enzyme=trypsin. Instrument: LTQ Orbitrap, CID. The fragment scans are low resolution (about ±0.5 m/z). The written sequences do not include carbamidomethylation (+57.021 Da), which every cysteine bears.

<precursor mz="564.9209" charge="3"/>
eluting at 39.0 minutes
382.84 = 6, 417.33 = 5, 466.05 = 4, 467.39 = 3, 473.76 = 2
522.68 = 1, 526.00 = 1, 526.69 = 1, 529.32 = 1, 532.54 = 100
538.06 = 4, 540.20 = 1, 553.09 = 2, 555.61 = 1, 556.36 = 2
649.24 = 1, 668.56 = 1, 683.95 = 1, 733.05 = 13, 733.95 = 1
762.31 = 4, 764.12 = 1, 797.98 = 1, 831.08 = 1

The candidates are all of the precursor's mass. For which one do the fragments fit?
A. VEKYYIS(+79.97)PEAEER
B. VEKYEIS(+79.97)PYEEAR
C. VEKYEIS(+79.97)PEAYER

(C)
b and y ion matches: 2 for A, 8 for B and 10 for C.

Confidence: 99%
Annotation:
467.39 → y3+
382.84 → y6++
466.05 → y7++
733.05 → y11++
762.31 → b6+
417.33 → y7-H3PO4++
532.54 → prec-H3PO4+++